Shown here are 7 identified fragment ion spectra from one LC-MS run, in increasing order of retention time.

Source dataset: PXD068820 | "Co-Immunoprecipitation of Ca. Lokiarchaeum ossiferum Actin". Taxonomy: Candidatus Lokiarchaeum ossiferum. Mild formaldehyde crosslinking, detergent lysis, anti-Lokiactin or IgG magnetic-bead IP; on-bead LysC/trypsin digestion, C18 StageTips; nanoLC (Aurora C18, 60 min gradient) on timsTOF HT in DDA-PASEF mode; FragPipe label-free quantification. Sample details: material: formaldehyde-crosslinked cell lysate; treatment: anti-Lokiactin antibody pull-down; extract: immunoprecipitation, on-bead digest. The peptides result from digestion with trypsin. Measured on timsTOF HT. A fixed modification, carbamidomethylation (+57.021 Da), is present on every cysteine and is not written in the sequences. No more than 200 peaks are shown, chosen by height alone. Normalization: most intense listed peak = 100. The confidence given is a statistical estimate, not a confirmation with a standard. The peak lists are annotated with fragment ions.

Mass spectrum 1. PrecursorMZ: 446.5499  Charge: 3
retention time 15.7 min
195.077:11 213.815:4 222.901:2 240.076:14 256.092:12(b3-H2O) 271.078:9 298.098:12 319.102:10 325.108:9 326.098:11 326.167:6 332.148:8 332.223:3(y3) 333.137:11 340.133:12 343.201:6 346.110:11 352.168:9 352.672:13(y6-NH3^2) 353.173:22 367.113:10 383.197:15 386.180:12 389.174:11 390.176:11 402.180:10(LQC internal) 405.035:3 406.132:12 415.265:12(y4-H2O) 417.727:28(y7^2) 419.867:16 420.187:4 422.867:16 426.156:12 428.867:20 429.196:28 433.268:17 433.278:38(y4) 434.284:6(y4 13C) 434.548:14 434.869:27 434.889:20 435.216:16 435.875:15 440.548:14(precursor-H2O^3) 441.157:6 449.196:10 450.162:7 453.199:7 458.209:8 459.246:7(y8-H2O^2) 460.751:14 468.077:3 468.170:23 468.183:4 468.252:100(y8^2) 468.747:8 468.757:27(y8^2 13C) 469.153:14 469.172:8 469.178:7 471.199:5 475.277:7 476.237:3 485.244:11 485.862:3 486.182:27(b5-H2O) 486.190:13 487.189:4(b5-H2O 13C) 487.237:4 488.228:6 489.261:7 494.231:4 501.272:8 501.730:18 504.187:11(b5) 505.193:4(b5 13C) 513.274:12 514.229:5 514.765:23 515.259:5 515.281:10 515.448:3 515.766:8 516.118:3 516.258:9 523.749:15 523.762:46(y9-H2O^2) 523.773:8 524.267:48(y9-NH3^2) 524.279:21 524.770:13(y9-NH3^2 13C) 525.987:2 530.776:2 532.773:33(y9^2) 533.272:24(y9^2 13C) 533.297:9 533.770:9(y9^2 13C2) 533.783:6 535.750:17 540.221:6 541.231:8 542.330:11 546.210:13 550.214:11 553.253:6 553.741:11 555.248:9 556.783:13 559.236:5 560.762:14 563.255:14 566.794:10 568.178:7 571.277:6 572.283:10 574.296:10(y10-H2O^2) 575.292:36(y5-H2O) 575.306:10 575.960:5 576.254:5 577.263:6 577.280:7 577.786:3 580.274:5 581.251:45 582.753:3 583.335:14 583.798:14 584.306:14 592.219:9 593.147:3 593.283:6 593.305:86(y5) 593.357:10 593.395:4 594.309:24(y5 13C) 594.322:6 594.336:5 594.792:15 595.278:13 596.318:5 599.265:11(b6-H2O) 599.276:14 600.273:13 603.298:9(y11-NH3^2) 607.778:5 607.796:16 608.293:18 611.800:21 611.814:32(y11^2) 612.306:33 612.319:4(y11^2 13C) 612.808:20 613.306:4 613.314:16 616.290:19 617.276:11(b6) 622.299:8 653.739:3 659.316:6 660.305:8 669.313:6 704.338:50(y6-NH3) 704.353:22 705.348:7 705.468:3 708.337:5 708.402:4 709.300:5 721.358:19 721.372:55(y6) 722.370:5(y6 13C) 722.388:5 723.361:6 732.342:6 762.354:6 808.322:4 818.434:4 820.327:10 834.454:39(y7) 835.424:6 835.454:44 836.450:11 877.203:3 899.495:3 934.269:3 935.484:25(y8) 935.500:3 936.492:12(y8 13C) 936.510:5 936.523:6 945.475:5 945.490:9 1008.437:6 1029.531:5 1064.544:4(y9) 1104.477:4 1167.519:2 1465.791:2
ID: DGTETLQCTGKK, 99%
Taxon: Candidatus Lokiarchaeum | Neutral mass: 1336.628 Da

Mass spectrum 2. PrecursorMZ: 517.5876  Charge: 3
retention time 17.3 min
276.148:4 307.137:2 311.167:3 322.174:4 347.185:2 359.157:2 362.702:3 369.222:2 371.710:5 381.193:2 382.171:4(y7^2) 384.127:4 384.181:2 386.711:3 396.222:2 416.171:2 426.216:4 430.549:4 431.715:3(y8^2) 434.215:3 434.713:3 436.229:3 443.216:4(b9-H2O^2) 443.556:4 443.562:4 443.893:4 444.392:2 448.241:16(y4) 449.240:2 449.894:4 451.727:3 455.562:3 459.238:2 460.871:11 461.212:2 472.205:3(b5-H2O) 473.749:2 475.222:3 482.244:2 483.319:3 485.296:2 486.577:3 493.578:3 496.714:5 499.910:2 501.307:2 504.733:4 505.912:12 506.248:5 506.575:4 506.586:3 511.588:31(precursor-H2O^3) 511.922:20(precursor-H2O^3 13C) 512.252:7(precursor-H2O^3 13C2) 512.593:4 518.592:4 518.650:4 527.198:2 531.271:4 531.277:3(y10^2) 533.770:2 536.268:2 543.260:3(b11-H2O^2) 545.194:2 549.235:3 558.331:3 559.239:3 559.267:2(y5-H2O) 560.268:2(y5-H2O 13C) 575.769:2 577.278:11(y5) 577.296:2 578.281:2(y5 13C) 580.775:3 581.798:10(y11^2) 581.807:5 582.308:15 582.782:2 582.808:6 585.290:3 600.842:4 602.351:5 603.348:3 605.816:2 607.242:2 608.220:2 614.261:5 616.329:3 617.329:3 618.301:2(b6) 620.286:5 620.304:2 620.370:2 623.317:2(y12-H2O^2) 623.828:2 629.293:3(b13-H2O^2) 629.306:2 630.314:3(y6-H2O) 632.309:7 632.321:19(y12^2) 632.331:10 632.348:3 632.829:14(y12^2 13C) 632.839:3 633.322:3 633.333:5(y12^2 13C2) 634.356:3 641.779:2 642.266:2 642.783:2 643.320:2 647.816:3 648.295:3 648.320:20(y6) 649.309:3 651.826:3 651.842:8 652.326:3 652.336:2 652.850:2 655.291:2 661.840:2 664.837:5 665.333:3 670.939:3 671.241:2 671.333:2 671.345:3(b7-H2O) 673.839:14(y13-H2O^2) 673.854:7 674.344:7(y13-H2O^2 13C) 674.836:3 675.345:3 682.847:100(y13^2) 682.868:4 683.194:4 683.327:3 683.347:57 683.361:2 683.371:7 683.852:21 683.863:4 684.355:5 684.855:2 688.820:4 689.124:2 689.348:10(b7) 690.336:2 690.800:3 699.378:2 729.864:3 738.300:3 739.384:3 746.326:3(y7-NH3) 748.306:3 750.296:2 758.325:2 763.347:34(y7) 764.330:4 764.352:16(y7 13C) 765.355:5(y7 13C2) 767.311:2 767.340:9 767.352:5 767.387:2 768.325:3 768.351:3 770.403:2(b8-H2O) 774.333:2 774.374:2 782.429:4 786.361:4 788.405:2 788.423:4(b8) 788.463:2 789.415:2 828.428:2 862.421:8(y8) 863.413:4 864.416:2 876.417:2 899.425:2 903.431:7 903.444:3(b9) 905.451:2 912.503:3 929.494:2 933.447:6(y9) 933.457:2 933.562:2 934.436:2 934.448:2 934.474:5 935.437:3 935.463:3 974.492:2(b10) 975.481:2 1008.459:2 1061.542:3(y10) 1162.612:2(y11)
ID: GETTTKAVDAETAEK, 99%
Taxon: Streptococcus sp. | Neutral mass: 1549.741 Da

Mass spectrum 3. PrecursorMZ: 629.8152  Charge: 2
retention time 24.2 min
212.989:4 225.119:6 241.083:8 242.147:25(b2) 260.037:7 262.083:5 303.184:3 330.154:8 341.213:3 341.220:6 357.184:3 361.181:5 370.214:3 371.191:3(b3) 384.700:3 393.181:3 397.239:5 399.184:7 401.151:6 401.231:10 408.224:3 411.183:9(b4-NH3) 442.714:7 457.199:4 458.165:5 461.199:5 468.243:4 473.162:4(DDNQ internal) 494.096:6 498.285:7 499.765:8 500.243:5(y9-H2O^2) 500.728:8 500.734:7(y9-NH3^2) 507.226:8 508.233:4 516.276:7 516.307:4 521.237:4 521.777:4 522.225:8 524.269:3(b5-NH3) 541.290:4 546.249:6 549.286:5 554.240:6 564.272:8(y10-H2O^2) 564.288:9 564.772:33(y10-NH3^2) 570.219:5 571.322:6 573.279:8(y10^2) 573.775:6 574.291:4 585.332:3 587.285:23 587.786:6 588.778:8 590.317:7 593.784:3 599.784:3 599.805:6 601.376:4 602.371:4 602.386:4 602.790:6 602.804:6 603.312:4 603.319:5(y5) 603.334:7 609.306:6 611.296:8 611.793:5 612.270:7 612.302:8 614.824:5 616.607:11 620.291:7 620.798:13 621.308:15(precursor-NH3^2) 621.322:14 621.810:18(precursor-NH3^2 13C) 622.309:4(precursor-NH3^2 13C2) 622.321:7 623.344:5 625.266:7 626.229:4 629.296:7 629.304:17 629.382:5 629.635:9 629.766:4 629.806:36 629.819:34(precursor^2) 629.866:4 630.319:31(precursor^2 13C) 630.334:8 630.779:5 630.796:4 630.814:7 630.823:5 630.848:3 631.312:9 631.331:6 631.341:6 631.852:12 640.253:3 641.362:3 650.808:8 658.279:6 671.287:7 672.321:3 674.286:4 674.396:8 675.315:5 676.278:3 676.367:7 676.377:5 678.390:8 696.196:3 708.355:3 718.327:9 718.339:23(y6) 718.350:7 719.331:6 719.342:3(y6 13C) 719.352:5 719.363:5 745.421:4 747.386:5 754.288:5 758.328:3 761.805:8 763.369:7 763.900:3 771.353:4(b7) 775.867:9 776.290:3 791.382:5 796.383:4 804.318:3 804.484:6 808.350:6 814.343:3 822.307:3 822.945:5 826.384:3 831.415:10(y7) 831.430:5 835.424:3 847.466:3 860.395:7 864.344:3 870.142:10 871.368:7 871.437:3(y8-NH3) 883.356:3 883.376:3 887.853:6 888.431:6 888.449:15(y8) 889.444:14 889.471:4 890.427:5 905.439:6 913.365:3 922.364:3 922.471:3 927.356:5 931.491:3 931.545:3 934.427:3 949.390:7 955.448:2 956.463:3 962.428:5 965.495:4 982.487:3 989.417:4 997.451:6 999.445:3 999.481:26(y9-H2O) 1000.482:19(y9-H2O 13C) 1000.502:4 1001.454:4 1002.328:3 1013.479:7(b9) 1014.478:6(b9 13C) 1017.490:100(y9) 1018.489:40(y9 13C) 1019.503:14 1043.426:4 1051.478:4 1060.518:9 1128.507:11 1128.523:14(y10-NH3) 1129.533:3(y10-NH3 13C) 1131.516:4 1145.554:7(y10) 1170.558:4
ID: IQEGLDDNQVK, 99%
Taxon: Candidatus Lokiarchaeum | Neutral mass: 1257.616 Da

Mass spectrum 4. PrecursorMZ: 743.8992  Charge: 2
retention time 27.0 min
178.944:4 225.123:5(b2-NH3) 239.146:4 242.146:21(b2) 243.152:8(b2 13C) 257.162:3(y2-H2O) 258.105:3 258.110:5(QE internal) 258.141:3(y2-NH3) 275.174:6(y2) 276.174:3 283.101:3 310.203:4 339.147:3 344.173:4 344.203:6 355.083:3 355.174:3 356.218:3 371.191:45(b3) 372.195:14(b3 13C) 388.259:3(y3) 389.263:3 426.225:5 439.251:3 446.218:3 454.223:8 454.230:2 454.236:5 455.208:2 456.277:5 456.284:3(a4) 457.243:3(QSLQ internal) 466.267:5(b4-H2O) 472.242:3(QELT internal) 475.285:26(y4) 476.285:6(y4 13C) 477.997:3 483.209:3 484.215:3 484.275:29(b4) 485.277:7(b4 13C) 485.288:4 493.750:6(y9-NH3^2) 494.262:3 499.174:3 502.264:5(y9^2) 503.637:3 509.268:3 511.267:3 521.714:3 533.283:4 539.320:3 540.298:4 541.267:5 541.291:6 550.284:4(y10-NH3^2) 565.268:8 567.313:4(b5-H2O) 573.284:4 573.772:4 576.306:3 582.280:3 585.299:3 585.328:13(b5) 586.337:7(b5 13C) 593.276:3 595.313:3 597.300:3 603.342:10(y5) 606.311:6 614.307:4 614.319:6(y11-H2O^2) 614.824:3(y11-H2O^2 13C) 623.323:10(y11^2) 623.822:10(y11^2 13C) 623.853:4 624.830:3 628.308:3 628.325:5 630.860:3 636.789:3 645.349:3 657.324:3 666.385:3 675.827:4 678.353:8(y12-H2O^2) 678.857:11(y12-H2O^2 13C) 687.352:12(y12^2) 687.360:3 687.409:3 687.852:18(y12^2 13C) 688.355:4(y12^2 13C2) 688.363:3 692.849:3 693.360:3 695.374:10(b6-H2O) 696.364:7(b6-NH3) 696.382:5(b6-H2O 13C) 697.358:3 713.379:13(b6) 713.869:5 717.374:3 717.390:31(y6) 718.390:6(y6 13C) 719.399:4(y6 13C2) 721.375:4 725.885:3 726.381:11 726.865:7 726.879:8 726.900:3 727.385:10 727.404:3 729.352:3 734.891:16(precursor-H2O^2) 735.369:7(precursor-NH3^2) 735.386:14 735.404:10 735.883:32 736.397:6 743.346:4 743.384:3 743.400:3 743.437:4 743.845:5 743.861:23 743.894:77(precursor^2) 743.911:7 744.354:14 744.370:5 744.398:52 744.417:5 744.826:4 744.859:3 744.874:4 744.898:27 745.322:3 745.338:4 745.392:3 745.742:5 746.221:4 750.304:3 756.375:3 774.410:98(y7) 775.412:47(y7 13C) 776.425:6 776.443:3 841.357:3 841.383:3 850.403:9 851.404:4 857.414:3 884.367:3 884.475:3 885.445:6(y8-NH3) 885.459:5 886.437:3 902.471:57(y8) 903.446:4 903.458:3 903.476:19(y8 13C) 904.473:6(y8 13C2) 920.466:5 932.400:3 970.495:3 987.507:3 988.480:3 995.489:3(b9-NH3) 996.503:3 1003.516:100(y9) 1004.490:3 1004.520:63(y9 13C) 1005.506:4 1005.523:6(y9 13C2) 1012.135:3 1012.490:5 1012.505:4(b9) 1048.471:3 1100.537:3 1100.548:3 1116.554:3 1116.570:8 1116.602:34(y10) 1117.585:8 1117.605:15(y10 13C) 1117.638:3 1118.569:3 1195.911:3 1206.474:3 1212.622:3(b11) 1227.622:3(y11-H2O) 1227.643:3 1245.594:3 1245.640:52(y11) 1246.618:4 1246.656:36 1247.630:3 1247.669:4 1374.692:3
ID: LQELTQGNQSLQK, 99%
Taxon: Candidatus Lokiarchaeum | Neutral mass: 1485.784 Da

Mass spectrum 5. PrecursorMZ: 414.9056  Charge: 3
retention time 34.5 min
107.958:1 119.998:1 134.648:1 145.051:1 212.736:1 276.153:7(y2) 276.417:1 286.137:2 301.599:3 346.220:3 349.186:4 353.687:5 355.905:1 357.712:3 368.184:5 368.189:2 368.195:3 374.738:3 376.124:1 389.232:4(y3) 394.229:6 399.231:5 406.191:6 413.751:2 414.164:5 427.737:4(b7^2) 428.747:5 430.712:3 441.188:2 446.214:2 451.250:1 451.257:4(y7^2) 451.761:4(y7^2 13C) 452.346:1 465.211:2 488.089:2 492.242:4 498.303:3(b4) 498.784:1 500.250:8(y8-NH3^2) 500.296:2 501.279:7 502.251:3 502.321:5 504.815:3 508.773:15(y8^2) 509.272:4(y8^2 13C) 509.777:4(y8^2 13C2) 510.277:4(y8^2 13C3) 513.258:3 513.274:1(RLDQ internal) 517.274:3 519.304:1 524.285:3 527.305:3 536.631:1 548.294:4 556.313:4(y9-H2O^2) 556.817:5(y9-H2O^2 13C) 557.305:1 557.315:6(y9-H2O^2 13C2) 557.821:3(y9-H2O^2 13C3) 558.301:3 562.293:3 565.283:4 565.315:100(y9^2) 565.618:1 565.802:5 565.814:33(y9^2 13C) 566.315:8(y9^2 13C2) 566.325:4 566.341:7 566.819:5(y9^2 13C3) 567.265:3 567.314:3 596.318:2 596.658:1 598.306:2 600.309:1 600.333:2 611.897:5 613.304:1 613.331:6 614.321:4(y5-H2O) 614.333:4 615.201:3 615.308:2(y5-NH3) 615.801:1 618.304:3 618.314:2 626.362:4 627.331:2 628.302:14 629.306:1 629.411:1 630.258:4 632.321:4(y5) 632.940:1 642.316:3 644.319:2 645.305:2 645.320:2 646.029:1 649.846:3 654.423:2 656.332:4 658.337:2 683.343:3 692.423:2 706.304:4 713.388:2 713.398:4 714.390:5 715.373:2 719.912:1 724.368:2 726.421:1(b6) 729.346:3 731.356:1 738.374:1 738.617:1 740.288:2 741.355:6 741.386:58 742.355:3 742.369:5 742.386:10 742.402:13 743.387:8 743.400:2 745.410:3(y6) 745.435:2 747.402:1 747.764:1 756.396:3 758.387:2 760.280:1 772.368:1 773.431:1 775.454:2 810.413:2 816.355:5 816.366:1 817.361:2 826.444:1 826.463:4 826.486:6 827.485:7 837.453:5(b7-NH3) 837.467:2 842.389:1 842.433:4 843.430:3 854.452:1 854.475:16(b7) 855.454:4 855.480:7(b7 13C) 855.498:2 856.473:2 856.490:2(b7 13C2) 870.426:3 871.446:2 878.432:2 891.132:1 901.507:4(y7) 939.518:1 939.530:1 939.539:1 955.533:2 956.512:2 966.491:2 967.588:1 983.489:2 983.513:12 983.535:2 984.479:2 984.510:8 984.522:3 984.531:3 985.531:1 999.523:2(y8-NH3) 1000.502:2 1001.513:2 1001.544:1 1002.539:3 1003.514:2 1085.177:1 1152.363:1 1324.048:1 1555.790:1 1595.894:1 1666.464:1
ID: ILDRLDQIEK, 99%
Taxon: Candidatus Lokiarchaeum | Neutral mass: 1241.695 Da

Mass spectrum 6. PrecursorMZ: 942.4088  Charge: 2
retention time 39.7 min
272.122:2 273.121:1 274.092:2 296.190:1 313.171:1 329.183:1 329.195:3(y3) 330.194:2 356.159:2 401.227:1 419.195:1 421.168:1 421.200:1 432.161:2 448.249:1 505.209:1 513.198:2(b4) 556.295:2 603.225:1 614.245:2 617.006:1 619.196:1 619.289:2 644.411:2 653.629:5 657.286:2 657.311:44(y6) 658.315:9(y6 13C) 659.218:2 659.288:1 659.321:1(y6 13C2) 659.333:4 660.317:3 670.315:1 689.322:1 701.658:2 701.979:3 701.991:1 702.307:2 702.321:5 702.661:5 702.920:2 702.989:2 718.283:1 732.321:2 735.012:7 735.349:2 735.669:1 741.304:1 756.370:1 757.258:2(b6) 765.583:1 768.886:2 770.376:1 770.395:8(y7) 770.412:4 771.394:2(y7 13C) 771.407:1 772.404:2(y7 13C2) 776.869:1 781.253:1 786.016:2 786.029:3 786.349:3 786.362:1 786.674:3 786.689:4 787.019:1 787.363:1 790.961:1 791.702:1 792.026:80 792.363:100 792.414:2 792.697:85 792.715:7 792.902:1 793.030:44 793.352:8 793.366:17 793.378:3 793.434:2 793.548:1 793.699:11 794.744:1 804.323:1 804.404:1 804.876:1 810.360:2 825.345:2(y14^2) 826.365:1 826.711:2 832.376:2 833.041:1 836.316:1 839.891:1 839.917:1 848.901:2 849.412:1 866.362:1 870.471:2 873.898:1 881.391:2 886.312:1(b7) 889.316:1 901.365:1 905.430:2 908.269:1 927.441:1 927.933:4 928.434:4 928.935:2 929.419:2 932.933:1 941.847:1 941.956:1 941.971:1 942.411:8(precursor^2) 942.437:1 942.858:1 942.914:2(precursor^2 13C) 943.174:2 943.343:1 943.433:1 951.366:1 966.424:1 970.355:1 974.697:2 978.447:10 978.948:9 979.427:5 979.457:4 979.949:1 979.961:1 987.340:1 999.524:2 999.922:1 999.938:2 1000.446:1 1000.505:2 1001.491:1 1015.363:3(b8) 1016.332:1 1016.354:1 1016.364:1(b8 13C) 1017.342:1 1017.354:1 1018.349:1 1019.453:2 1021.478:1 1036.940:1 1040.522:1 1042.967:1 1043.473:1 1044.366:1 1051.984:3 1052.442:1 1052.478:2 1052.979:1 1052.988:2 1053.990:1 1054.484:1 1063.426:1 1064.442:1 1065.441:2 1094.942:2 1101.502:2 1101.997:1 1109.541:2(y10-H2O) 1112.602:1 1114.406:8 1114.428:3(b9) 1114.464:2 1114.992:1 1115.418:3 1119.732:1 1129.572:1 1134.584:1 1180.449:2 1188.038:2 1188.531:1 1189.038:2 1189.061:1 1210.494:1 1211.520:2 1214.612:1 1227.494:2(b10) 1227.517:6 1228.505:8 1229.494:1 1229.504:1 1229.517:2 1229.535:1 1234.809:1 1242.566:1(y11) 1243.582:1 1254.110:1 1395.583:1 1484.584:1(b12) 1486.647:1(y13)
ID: AYYDEDEEVLPCAPGR, 90%
Taxon: Candidatus Lokiarchaeum | Neutral mass: 1882.803 Da

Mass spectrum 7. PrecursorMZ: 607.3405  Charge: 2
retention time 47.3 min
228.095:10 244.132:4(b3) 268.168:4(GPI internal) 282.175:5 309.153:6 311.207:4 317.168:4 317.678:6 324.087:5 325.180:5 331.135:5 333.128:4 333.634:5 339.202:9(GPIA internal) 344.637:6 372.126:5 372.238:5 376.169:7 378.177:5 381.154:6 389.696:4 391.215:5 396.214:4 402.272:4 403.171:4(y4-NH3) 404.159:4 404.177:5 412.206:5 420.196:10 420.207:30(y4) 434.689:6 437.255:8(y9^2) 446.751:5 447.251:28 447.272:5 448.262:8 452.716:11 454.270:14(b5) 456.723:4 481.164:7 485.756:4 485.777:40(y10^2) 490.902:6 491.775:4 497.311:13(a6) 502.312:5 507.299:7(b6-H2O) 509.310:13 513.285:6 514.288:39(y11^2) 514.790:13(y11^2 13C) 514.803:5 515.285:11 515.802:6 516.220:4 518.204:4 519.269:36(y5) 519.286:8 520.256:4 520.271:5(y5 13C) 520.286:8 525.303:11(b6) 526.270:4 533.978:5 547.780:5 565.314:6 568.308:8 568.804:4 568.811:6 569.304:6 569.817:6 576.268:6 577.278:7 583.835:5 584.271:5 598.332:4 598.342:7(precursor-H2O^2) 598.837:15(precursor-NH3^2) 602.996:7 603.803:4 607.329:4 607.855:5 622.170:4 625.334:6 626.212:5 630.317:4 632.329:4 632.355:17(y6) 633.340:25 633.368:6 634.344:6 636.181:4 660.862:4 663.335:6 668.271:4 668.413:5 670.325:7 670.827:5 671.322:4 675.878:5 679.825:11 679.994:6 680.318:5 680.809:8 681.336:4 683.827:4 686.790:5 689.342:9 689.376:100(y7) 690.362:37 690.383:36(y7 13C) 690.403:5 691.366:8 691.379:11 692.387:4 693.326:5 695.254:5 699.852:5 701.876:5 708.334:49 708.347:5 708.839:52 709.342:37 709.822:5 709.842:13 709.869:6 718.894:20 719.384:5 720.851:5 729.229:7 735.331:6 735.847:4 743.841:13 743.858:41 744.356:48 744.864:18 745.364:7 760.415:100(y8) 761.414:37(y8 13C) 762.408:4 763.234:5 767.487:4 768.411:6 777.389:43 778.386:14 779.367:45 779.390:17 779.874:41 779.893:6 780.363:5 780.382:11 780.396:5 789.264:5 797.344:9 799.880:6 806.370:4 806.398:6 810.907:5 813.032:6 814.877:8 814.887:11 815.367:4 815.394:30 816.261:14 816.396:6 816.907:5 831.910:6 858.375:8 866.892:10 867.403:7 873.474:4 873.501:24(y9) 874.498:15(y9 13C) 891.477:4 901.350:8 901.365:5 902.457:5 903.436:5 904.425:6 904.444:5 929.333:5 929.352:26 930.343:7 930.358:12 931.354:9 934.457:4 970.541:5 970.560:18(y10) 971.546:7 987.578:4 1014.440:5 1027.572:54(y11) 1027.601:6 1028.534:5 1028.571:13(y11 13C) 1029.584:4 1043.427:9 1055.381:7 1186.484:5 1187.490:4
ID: SVGPIAGIVGGMR, 99%
Taxon: Candidatus Lokiarchaeum | Neutral mass: 1212.666 Da